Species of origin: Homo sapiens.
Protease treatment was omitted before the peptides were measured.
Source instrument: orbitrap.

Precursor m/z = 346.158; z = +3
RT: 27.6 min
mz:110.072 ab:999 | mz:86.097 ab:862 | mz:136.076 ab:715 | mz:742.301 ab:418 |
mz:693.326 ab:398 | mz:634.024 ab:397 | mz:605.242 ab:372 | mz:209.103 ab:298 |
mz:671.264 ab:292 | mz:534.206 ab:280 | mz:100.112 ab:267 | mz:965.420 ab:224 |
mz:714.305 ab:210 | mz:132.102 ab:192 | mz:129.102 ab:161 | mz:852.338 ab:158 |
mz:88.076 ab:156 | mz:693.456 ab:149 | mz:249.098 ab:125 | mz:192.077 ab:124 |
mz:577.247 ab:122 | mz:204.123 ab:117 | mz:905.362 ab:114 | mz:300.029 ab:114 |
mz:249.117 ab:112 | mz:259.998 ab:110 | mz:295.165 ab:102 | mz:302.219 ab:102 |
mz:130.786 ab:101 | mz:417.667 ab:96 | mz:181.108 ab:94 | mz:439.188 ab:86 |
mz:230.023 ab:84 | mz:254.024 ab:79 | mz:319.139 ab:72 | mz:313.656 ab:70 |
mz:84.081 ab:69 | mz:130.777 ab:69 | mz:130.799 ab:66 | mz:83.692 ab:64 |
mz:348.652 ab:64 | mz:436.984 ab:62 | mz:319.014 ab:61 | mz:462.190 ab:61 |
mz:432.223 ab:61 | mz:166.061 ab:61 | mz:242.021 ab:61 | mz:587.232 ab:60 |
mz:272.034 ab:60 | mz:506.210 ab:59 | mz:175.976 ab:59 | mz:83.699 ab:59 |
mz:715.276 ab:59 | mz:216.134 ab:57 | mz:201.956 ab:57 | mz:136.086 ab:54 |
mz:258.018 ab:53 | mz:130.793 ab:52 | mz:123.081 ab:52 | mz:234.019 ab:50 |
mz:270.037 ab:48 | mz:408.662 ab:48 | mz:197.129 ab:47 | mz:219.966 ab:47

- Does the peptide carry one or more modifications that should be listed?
  No, nothing to report.

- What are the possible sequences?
  AHSDGHHYL (very high, 99%)

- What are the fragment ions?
  86.097 immonium L/I | 110.072 immonium H | 132.102 y1 | 136.076 immonium Y | 181.108 a2 | 209.103 b2 | 295.165 y2 | 313.656 y5 2+ | 432.223 y3 | 577.247 a6 | 587.232 b6-H2O | 605.242 b6 | 714.305 a7 | 742.301 b7 | 905.362 b8 | 965.420 y8

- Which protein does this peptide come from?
  E3 ubiquitin-protein ligase HERC2 (HERC2, O95714), residues 500 to 508.

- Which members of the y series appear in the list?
  y1, y2, y3, y5 and y8.